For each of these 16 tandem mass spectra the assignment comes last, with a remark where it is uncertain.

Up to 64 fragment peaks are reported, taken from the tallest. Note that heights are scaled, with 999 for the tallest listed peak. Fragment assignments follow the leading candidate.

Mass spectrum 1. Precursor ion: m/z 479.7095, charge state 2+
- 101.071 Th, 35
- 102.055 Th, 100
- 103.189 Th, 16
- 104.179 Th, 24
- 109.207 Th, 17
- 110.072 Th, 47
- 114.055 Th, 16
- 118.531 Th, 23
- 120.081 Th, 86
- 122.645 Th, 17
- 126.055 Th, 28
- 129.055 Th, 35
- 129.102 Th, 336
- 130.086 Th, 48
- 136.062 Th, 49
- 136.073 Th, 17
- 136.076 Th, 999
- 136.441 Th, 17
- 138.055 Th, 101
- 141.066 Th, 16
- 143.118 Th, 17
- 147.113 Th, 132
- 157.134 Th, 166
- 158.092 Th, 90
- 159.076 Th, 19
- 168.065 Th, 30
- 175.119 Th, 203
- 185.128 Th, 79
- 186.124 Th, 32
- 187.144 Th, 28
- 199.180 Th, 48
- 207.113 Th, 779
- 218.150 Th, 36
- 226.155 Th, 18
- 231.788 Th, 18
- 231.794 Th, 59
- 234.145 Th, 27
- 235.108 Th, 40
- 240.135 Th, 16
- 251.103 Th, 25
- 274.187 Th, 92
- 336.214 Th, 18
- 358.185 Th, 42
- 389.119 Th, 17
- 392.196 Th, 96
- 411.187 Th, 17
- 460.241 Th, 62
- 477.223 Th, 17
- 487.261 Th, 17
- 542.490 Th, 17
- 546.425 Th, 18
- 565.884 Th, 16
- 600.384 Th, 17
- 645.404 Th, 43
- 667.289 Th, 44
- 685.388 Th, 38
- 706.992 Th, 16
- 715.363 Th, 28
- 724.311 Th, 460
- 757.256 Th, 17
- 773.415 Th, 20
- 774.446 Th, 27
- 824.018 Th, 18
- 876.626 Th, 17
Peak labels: 147.113 = y1, 218.150 = y2, 392.196 = y3, 667.289 = y6, 724.311 = y7, 235.108 = b2, 129.102 = y1-18, 130.086 = y1-17, 207.113 = a2, 136.076 = Imm-Y
Possible peptides:
* AYGGSMC[+71.0371]AK - very likely

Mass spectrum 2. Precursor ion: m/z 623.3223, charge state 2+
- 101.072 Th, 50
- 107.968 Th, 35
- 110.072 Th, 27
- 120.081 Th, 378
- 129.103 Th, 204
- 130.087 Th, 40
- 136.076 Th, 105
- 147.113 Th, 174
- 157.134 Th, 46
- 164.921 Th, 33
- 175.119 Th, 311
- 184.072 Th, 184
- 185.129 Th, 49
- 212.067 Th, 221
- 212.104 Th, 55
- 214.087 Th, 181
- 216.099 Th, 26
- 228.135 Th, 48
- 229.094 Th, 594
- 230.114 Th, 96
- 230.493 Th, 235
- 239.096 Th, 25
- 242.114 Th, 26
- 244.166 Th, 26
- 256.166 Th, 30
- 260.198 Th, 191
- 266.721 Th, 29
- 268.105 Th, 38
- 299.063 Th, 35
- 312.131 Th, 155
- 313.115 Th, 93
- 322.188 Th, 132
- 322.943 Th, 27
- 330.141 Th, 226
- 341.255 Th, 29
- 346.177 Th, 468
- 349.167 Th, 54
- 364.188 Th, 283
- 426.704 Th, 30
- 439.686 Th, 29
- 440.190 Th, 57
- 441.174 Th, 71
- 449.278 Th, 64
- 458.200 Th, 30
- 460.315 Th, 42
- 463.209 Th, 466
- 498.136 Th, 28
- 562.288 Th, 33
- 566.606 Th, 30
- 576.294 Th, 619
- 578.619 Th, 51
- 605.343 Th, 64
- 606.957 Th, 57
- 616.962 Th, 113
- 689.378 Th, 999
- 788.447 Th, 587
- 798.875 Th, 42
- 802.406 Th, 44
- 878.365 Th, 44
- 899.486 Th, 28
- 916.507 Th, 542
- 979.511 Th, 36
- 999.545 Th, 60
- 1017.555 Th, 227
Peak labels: 175.119 = y1, 349.167 = y2, 463.209 = y3, 576.294 = y4, 689.378 = y5, 788.447 = y6, 916.507 = y7, 1017.555 = y8, 229.094 = b2, 330.141 = b3, 458.200 = b4, 899.486 = y7-17, 999.545 = y8-18, 212.067 = b2-17, 312.131 = b3-18, 313.115 = b3-17, 440.190 = b4-18, 441.174 = b4-17, 212.104 = int TQ-18, 216.099 = int NT, 228.135 = int QV, 230.114 = int TQ, 101.072 = Imm-Q
Possible peptides:
* NNTQVLINC[+71.0371]R - very likely

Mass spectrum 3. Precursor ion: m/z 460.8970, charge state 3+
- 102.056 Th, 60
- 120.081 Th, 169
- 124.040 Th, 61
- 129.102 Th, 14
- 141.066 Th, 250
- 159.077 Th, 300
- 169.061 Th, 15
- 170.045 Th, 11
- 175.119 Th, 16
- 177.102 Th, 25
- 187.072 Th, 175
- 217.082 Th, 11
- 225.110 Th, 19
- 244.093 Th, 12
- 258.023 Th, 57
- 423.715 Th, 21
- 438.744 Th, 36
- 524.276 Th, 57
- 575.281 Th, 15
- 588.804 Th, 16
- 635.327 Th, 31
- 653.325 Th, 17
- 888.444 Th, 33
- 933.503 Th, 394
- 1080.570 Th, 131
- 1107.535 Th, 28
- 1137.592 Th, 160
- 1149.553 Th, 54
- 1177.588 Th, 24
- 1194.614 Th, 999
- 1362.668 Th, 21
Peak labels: nothing assigned
Possible peptides: not identified

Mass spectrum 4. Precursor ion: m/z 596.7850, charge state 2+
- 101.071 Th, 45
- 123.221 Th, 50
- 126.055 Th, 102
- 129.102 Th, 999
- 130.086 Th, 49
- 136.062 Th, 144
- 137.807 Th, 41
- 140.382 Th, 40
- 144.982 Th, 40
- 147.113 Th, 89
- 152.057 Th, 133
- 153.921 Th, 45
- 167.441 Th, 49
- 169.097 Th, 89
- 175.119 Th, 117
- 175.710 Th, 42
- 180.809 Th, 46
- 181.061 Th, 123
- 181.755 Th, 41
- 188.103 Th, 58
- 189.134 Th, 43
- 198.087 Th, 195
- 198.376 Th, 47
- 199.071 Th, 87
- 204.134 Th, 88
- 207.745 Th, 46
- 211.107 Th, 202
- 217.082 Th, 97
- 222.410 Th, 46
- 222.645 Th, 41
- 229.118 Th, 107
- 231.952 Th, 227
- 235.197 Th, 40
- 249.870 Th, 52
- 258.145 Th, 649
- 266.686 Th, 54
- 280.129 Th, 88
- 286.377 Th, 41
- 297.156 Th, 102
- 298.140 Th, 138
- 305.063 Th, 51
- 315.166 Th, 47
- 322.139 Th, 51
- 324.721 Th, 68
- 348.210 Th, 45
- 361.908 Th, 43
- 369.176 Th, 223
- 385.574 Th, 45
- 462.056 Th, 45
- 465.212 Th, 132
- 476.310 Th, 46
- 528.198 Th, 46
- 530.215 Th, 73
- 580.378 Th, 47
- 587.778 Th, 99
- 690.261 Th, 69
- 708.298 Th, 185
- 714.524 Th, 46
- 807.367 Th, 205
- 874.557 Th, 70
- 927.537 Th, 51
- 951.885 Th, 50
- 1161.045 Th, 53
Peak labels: 147.113 = y1, 204.134 = y2, 465.212 = y4, 708.298 = y6, 807.367 = y7, 315.166 = b3, 129.102 = y1-18, 130.086 = y1-17, 198.087 = b2-18, 199.071 = b2-17, 297.156 = b3-18, 298.140 = b3-17, 369.176 = b4-17, 101.071 = a1, 188.103 = a2, 587.778 = precursor-18(2+), 258.145 = int SVA
Possible peptides:
* QSVAVNESC[+71.0371]GK - likely

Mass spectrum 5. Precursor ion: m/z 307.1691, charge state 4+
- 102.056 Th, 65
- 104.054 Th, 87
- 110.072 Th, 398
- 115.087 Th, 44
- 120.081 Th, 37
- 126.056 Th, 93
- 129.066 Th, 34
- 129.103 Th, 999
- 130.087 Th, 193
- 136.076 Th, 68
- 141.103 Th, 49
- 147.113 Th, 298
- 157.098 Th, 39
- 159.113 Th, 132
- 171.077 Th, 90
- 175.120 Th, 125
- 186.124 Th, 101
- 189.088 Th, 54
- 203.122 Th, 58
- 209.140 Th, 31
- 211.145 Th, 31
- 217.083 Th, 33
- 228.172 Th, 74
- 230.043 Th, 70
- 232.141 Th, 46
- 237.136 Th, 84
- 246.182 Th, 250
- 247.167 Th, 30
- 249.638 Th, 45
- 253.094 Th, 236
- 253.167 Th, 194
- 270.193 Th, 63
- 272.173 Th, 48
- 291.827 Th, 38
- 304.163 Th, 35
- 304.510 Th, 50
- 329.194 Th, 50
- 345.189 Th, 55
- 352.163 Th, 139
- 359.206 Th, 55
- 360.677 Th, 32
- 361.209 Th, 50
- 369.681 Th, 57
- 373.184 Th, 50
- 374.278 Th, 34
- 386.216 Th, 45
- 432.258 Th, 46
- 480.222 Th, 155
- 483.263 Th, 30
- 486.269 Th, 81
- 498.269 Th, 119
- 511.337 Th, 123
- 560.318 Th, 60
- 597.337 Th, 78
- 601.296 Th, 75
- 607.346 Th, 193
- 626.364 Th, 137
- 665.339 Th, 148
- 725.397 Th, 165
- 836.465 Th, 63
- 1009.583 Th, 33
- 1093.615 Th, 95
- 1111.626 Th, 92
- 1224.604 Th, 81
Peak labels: 147.113 = y1, 246.182 = y2, 361.209 = y3, 498.269 = y4, 249.638 = y4(2+), 597.337 = y5, 725.397 = y7, 1009.583 = y10, 217.083 = b2, 129.103 = y1-18, 130.087 = y1-17, 228.172 = y2-18, 836.465 = y8-17, 483.263 = b5-18, 102.056 = a1, 189.088 = a2, 352.163 = int VHD, 110.072 = Imm-H
Possible peptides:
* ESVGKGAVHDVK - near certain

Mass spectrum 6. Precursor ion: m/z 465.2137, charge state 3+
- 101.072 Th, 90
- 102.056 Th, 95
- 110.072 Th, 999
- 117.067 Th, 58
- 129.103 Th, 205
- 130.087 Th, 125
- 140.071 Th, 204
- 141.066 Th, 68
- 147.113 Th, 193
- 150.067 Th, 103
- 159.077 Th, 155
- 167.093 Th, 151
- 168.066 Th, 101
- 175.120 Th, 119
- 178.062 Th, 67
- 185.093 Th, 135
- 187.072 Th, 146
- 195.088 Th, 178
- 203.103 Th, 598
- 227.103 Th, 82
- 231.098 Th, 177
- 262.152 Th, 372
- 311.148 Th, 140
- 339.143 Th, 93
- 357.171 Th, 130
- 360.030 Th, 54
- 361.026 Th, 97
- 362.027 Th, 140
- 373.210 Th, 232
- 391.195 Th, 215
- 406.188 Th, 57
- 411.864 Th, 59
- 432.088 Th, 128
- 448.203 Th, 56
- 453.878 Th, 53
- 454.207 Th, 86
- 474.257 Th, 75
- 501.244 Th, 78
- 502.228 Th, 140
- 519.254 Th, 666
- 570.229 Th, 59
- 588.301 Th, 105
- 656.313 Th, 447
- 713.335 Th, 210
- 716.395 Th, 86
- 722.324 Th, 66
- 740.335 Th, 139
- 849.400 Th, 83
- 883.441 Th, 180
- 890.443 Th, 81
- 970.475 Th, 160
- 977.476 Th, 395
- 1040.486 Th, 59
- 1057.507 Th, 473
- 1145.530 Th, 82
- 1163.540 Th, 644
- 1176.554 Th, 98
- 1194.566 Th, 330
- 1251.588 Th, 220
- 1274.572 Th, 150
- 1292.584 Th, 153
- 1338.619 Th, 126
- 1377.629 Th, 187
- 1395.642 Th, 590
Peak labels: 147.113 = y1, 373.210 = y3, 474.257 = y4, 588.301 = y5, 716.395 = y6, 890.443 = y7, 977.476 = y8, 1163.540 = y10, 1292.584 = y11, 231.098 = b2, 129.103 = y1-18, 130.087 = y1-17, 1145.530 = y10-18, 1274.572 = y11-18, 203.103 = a2, 102.056 = Imm-E
Possible peptides:
* TEGESC[+71.0371]KNTPEK - very likely

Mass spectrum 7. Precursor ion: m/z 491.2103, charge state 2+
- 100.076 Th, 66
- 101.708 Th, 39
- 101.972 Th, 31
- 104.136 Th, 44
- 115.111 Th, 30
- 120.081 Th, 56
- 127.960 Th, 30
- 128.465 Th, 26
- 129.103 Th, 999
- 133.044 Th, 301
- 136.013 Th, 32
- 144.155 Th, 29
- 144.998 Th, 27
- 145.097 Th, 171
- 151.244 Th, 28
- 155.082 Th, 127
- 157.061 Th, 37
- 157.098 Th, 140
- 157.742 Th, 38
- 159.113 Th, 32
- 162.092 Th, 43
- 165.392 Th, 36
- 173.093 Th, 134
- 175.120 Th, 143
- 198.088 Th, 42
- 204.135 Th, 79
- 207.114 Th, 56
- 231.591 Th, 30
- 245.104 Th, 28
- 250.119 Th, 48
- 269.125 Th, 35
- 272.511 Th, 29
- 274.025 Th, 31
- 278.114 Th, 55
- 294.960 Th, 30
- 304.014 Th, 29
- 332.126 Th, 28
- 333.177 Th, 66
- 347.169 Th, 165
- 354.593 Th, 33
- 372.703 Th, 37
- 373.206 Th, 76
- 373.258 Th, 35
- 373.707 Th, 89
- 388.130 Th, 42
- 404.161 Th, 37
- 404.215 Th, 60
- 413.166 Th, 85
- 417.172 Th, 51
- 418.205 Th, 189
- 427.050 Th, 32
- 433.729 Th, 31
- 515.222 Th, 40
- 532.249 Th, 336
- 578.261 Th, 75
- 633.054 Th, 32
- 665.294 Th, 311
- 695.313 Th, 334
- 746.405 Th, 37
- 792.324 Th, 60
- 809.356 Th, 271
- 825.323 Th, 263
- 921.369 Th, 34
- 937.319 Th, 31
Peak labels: 204.135 = y2, 333.177 = y3, 404.215 = y4, 578.261 = y5, 665.294 = y6, 825.323 = y7, 413.166 = y7(2+), 157.098 = b2, 404.161 = b4, 129.103 = a2, 133.044 = Imm-C(cam)
Possible peptides:
* GVC[+57.0215]SC[+71.0371]AEGK - very likely

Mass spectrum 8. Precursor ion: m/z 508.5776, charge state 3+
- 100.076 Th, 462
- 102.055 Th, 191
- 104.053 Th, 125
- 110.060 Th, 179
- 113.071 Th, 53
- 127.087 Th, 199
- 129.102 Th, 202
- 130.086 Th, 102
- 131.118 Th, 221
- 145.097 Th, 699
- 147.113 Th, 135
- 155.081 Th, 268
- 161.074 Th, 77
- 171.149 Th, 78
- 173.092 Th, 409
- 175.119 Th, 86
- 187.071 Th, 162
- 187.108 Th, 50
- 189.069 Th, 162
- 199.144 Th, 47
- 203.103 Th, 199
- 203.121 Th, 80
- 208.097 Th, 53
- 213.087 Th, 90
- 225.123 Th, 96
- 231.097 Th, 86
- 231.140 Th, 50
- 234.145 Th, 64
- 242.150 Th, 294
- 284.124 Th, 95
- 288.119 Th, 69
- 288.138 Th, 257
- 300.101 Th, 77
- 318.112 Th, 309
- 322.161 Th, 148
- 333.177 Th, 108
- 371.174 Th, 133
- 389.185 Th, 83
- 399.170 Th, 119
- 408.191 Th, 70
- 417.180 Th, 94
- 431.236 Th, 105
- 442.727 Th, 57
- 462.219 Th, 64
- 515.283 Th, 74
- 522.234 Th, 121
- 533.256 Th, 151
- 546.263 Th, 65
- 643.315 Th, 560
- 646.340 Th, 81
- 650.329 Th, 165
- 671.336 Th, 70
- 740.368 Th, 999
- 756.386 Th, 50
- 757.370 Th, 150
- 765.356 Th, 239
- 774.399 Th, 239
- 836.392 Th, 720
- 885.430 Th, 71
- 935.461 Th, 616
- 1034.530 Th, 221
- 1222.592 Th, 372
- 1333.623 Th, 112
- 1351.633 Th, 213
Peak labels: 147.113 = y1, 234.145 = y2, 408.191 = y3, 522.234 = y4, 650.329 = y5, 765.356 = y6, 836.392 = y7, 935.461 = y8, 1034.530 = y9, 1222.592 = y11, 1351.633 = y12, 173.092 = b2, 129.102 = y1-18, 130.086 = y1-17, 1333.623 = y12-18, 155.081 = b2-18, 284.124 = b3-18, 145.097 = a2, 288.119 = int TEG, 288.138 = int GMV, 300.101 = int EGM-18, 318.112 = int EGM, 417.180 = int EGMV, 102.055 = Imm-E, 104.053 = Imm-M
Possible peptides:
* ATEGMVVADKNC[+71.0371]SK - very likely

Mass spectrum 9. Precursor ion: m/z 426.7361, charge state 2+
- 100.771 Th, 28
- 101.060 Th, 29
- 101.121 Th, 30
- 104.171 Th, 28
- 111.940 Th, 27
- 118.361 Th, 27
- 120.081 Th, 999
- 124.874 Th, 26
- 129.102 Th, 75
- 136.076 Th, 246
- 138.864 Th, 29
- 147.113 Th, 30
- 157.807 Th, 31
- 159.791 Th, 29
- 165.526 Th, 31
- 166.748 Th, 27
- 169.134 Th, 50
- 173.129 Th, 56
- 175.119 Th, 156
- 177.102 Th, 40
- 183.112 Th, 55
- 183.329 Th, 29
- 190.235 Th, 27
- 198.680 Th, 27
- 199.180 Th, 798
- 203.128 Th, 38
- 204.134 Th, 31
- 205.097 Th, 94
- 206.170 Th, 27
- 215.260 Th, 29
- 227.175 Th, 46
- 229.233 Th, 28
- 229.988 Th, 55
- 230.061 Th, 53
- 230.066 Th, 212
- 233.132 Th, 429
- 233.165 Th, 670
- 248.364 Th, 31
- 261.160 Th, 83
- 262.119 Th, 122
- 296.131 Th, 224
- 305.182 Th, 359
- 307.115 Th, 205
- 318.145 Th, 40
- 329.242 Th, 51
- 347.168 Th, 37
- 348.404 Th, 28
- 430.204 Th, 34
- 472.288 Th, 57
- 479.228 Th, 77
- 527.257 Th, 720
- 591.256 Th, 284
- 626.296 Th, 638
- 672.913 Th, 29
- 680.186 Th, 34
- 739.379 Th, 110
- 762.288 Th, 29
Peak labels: 147.113 = y1, 204.134 = y2, 305.182 = y3, 479.228 = y4, 626.296 = y5, 739.379 = y6, 227.175 = b2, 129.102 = y1-18, 199.180 = a2, 120.081 = Imm-F
Possible peptides:
* LLFC[+71.0371]TGK - very likely

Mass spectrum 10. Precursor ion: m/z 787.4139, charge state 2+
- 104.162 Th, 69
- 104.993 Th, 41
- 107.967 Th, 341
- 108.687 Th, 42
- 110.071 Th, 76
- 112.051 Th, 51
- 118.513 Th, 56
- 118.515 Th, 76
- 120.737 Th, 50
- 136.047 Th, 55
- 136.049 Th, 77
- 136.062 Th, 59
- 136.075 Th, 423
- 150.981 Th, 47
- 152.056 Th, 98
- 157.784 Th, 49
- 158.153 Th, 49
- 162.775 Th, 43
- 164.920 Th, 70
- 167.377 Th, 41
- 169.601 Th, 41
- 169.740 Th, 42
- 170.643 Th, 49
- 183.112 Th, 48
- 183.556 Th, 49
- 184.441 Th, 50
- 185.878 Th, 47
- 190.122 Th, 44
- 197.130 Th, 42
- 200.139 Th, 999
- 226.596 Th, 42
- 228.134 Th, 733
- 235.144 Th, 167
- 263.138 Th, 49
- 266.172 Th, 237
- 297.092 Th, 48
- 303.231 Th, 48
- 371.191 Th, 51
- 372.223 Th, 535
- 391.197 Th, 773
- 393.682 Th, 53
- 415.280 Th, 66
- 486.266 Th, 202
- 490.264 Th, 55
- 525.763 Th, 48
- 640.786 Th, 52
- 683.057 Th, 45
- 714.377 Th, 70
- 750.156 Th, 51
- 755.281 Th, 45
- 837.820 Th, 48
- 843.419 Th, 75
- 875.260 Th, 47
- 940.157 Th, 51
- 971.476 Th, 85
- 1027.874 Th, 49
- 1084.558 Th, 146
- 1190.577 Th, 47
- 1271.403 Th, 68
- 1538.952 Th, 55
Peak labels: nothing assigned
Possible peptides: unknown

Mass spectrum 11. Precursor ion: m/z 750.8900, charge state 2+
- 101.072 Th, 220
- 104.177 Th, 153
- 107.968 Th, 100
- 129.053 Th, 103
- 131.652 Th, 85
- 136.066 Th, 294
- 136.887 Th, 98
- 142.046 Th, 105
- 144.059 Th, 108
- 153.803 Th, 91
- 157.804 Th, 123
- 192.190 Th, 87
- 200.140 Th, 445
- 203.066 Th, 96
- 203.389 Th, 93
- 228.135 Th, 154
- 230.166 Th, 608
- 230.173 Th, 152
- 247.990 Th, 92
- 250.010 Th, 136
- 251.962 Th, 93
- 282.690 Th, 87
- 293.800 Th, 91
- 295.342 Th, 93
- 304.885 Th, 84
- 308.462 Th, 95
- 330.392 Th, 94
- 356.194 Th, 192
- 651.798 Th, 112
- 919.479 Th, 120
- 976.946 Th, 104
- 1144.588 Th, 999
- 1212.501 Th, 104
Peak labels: 919.479 = y7, 1144.588 = y9, 228.135 = b2, 356.194 = b3, 200.140 = a2, 101.072 = Imm-Q
Possible peptides:
* NLQPQNQLQFNR isolated at M+1 - toss-up

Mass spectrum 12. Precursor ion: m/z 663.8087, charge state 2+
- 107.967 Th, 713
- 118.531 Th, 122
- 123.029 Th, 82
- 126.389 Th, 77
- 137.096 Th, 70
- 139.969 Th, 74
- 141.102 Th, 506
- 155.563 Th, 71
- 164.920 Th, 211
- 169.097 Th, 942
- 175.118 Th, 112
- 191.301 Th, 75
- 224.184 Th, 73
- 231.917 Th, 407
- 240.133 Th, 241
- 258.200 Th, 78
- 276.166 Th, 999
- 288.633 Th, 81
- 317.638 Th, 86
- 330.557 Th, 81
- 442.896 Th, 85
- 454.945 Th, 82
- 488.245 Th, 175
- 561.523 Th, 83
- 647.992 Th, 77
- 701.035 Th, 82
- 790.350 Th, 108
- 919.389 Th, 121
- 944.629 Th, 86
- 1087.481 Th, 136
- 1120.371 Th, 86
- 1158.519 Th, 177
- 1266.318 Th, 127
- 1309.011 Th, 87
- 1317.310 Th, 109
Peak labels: 175.118 = y1, 276.166 = y2, 488.245 = y4, 790.350 = y7, 919.389 = y8, 1087.481 = y10, 1158.519 = y11, 169.097 = b2, 240.133 = b3, 141.102 = a2
Possible peptides:
* APAPAEGC[+71.0371]APDTR - likely

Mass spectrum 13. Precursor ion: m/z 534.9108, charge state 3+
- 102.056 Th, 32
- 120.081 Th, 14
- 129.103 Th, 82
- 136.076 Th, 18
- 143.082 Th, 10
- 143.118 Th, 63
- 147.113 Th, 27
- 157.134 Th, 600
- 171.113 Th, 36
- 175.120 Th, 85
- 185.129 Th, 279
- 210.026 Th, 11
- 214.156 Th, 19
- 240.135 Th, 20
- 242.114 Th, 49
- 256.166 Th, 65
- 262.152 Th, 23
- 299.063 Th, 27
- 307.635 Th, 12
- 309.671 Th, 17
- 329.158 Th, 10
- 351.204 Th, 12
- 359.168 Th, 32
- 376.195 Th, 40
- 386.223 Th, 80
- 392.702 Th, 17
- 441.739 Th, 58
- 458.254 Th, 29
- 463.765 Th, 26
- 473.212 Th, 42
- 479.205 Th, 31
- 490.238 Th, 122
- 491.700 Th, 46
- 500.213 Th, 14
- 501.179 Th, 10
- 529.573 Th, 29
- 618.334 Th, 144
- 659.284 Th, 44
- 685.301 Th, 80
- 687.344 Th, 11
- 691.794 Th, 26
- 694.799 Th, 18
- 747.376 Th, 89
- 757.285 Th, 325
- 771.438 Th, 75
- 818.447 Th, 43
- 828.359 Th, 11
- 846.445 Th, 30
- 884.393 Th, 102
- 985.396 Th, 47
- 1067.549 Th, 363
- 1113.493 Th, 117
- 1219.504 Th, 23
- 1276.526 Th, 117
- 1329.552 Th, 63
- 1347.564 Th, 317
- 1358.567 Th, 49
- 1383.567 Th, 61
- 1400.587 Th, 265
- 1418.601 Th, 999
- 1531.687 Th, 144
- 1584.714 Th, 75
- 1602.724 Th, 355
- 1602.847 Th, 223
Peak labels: 175.120 = y1, 262.152 = y2, 376.195 = y3, 490.238 = y4, 618.334 = y5, 309.671 = y5(2+), 747.376 = y6, 846.445 = y7, 500.213 = y8(2+), 1219.504 = y10, 1276.526 = y11, 1347.564 = y12, 1418.601 = y13, 1531.687 = y14, 185.129 = b2, 256.166 = b3, 757.285 = b8, 985.396 = b10, 1113.493 = b11, 359.168 = y3-17, 473.212 = y4-17, 491.700 = y8-17(2+), 1329.552 = y12-18, 1400.587 = y13-18, 157.134 = a2, 1602.724 = precursor, 143.082 = int AA, 102.056 = Imm-E, 136.076 = Imm-Y
Possible peptides:
* ALAAGGYDVEKNNSR plus a calcium ion in place of two protons (+37.947 Da), site not determined - very likely

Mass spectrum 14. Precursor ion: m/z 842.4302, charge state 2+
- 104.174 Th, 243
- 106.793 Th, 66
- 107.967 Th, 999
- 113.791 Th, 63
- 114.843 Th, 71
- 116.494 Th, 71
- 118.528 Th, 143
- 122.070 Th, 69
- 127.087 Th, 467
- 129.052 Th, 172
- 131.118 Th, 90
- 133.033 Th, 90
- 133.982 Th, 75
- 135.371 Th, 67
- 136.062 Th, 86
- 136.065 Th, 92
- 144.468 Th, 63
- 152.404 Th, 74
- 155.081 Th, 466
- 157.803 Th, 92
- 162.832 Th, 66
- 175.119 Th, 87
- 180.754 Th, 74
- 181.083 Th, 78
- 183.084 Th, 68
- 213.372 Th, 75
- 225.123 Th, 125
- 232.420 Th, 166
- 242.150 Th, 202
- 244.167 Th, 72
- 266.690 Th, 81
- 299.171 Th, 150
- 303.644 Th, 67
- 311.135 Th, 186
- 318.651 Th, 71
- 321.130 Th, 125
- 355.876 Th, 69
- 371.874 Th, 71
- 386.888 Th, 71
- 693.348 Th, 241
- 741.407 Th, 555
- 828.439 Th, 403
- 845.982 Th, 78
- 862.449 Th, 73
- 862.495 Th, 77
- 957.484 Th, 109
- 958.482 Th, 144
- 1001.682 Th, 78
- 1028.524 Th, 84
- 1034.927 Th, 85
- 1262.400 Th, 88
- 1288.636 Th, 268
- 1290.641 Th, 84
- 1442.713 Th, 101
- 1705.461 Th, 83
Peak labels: 175.119 = y1, 741.407 = y6, 828.439 = y7, 957.484 = y8, 1028.524 = y9, 1288.636 = y11, 693.348 = y12(2+), 1442.713 = y13, 242.150 = b2, 299.171 = b3, 225.123 = b2-17
Possible peptides:
* LQGPPYAESPPC[+71.0371]VVR - likely

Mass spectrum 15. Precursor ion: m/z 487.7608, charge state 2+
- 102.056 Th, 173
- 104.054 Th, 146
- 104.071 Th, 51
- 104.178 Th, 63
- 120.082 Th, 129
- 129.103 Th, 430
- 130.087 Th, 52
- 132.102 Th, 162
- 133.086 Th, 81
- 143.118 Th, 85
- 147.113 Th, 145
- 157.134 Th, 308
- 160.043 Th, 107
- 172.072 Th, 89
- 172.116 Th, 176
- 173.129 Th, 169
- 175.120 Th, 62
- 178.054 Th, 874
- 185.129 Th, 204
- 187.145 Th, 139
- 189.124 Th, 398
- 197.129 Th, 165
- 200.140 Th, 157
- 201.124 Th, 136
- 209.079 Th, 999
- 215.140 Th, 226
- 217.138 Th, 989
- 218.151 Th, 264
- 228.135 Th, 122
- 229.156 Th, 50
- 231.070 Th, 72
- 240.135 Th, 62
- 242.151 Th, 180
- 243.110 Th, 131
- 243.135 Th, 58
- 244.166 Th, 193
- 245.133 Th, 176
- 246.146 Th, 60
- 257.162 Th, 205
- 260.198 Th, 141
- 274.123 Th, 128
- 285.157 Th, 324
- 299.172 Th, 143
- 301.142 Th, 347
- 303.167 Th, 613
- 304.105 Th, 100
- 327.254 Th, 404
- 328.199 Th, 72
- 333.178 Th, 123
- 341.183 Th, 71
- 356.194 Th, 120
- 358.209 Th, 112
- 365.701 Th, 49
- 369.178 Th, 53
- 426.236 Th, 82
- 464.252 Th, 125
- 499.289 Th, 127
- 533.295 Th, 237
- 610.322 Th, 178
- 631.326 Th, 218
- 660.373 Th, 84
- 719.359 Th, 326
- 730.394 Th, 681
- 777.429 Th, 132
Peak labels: 147.113 = y1, 244.166 = y2, 358.209 = y3, 631.326 = y5, 730.394 = y6, 365.701 = y6(2+), 245.133 = b2, 129.103 = y1-18, 130.087 = y1-17, 341.183 = y3-17, 217.138 = a2, 104.054 = Imm-M
Possible peptides:
* MIVC[+71.0371]VNPK - likely

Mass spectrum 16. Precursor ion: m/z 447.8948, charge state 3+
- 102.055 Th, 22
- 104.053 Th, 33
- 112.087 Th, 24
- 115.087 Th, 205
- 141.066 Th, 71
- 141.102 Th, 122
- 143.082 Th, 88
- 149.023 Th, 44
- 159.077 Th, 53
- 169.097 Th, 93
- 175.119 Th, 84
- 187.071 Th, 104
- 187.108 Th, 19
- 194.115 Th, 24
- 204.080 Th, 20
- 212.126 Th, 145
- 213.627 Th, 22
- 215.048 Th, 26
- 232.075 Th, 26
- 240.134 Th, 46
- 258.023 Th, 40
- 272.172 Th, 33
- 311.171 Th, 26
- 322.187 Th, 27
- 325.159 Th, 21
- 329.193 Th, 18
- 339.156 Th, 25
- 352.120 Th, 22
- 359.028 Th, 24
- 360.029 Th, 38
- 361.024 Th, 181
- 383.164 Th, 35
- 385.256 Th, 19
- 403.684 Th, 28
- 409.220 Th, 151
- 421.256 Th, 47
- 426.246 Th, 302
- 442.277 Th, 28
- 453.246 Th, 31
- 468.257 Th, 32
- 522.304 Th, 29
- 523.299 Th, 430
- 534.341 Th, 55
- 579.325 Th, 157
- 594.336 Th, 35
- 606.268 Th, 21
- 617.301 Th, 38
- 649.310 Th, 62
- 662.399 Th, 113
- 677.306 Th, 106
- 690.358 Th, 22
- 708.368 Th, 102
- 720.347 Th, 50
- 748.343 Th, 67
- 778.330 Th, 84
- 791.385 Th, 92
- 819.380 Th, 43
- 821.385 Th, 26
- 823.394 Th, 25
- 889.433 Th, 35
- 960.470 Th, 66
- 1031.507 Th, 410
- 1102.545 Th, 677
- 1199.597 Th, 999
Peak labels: nothing assigned
Possible peptides: not identified

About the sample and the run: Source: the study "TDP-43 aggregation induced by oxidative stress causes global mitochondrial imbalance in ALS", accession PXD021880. This sample is of Mus musculus origin. Digestion enzyme: trypsin. Instrument | Q Exactive HF. Processing: isotope clusters collapsed and converted to charge 1; other peaks left as measured.